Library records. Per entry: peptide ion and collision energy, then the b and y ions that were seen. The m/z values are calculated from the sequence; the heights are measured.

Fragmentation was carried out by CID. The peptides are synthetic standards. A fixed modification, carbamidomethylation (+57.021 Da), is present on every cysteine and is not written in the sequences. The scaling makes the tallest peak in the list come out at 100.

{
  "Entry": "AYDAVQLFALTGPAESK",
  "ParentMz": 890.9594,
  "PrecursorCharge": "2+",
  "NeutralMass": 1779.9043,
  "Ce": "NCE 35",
  "mz": [350.135, 363.187, 421.172, 520.240, 531.277, 588.299, 631.343, 648.299, 689.346, 716.396, 761.383, 802.430, 855.441, 873.468, 908.451, 979.488, 1020.536, 1092.572, 1133.620, 1193.620, 1250.642, 1261.679, 1360.747, 1418.731, 1431.784, 1547.774, 1634.806],
  "I": [4, 5, 5, 9, 32, 100, 2, 7, 63, 2, 26, 40, 6, 51, 16, 27, 55, 39, 22, 58, 11, 31, 5, 6, 1, 20, 3],
  "annotation": ["b3", "y3", "b4", "b5", "y5", "y6", "y12^2+", "b6", "y7", "y14^2+", "b7", "y8", "y16^2+", "y9", "b8", "b9", "y10", "b10", "y11", "b11", "b12", "y12", "y13", "b14", "y14", "b15", "b16"]
}

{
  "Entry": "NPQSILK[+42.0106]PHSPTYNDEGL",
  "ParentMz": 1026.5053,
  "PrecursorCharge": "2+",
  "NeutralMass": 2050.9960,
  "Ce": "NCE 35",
  "mz": [340.162, 427.194, 529.293, 540.278, 615.275, 653.362, 671.859, 710.299, 753.391, 756.870, 810.412, 811.347, 823.467, 856.928, 867.926, 908.400, 920.520, 932.447, 960.958, 969.484, 995.432, 1132.491, 1144.611, 1229.543, 1342.711, 1399.649, 1505.775, 1512.733, 1625.817, 1712.849, 1734.845],
  "I": [4, 1, 2, 3, 1, 13, 1, 2, 1, 3, 4, 7, 30, 2, 6, 10, 22, 14, 6, 19, 8, 12, 5, 100, 3, 39, 5, 21, 4, 7, 2],
  "annotation": ["b3", "b4", "b9^2+", "b5", "y11^2+", "b6", "b12^2+", "y6", "b13^2+", "y13^2+", "b14^2+", "y7", "b7", "y15^2+", "b15^2+", "y8", "b8", "b16^2+", "b17^2+", "y17^2+", "y9", "y10", "b10", "y11", "b12", "y12", "b13", "y13", "y14", "y15", "b15"]
}

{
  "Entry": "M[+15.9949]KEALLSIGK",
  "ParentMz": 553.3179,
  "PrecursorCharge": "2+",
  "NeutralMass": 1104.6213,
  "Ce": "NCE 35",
  "mz": [204.134, 259.171, 276.138, 295.154, 317.218, 395.212, 404.250, 405.180, 476.217, 480.265, 517.334, 589.301, 630.419, 701.456, 702.385, 789.417, 830.498, 902.502, 958.593, 959.523],
  "I": [20, 4, 26, 1, 13, 2, 41, 32, 8, 15, 40, 12, 26, 77, 47, 10, 100, 16, 6, 10],
  "annotation": ["y2", "y5^2+", "b2", "b5^2+", "y3", "b7^2+", "y4", "b3", "b4", "b9^2+", "y5", "b5", "y6", "y7", "b6", "b7", "y8", "b8", "y9", "b9"]
}

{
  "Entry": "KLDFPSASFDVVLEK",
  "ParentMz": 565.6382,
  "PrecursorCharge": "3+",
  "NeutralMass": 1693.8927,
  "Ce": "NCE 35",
  "mz": [242.186, 276.155, 294.192, 301.171, 344.687, 351.705, 357.213, 380.205, 389.239, 423.721, 425.239, 468.755, 488.308, 497.256, 504.282, 554.769, 587.376, 596.316, 601.334, 604.303, 653.838, 669.851, 688.366, 702.403, 710.380, 727.364, 759.404, 774.901, 783.906, 846.436, 849.472, 936.504, 993.504, 1007.541, 1108.531],
  "I": [1, 10, 3, 2, 4, 3, 8, 3, 36, 30, 30, 38, 93, 22, 45, 34, 43, 6, 2, 29, 32, 3, 13, 100, 19, 1, 37, 34, 1, 24, 35, 21, 2, 2, 2],
  "annotation": ["b2", "y2", "y5^2+", "b5^2+", "b6^2+", "y6^2+", "b3", "b7^2+", "y3", "b8^2+", "y7^2+", "y8^2+", "y4", "b9^2+", "b4", "b10^2+", "y5", "y11^2+", "b5", "b11^2+", "b12^2+", "y12^2+", "b6", "y6", "b13^2+", "y13^2+", "b7", "b14^2+", "y14^2+", "b8", "y7", "y8", "b9", "y9", "b10"]
}

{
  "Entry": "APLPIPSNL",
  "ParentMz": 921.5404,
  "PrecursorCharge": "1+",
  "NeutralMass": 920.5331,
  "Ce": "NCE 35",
  "mz": [282.181, 333.177, 379.234, 430.230, 492.318, 543.314, 589.371, 640.366, 676.403, 753.451, 790.446, 850.503],
  "I": [4, 1, 2, 100, 51, 4, 1, 97, 11, 18, 23, 5],
  "annotation": ["b3", "y3", "b4", "y4", "b5", "y5", "b6", "y6", "b7", "y7", "b8", "y8"]
}